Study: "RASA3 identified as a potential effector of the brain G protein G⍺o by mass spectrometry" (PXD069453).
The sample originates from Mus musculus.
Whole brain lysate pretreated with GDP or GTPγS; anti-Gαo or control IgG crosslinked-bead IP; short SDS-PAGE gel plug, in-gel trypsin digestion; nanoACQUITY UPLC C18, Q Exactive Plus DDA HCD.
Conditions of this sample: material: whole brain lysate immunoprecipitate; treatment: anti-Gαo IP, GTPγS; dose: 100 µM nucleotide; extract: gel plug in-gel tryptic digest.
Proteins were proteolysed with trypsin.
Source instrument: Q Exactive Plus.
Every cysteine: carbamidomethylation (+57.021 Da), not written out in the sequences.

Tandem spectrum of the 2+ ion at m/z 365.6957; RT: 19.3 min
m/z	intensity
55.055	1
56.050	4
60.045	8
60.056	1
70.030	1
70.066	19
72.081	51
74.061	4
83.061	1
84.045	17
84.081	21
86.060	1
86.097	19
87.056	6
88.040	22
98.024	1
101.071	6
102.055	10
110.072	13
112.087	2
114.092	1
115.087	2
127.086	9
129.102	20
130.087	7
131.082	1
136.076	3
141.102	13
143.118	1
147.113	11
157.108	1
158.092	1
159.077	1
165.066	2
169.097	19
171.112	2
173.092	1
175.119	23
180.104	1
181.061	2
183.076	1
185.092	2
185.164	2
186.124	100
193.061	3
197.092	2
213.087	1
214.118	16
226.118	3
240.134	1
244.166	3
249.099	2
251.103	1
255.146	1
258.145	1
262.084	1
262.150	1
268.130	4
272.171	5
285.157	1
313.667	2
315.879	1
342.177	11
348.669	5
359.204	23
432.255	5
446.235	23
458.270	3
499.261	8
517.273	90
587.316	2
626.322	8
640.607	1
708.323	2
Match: NVASPSR
Confidence: 98%
Chemical formula: C29H51N11O11
Calculated mass: 729.3770 Da
Error: -0.1 ppm
Explained intensity: 60%
Cleavages seen: 5 of 6
Interpreted peaks: a2 = 186.124, y5 = 517.273, imm. V = 72.081, y1 = 175.119, y3 = 359.204, y4 = 446.235, imm. P = 70.066, b2 = 214.118, y3-NH3 = 342.177, y5-H2O = 499.261, imm. S = 60.045, a1 = 87.056, b3-NH3 = 268.130, imm. R-NH3 = 112.087, internal SP = 185.092, b2-NH3 = 197.092, internal VA = 171.112, b3 = 285.157, internal VAS-H2O = 240.134, internal VAS = 258.145, y1-H2O = 157.108, internal VA-CO = 143.118, y1-NH3 = 158.092, internal AS = 159.077, internal AS-CO = 131.082, y2 = 262.150